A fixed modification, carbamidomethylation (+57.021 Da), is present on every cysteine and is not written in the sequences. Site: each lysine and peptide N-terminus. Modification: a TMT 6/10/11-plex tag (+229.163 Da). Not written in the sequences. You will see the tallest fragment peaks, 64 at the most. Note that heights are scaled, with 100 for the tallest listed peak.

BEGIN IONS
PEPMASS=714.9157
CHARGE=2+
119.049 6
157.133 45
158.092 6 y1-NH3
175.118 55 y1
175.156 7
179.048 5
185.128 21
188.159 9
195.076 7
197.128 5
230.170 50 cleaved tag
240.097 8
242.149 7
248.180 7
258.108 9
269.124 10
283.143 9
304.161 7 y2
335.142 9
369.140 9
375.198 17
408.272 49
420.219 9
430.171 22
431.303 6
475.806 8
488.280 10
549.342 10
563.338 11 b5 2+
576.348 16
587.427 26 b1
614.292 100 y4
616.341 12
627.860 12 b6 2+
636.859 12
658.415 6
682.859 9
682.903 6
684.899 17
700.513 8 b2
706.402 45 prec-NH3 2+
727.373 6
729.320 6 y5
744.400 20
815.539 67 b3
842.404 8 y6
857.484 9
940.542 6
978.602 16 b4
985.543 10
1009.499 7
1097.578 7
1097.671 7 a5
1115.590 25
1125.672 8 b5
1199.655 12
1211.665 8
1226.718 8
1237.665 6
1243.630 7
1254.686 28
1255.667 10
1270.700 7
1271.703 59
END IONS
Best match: KIDYFER
ID confidence: 99%
PTMs: only the fixed ones | Elemental formula: C61[13C]8H107N13[15N]2O17 | Error: -0.7 ppm | Intensity explained: 41% | Bond coverage: 6 of 6 | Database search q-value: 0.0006 | Species: Mus musculus | Residues the ladder does not order: none

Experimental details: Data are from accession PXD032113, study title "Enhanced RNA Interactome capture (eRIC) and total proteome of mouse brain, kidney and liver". Sample: Mus musculus. Recorded for this sample: strain: C57BL/6J; genotype: wild type. The proteins underwent trypsin digestion. Spectra were acquired on Orbitrap Fusion Lumos.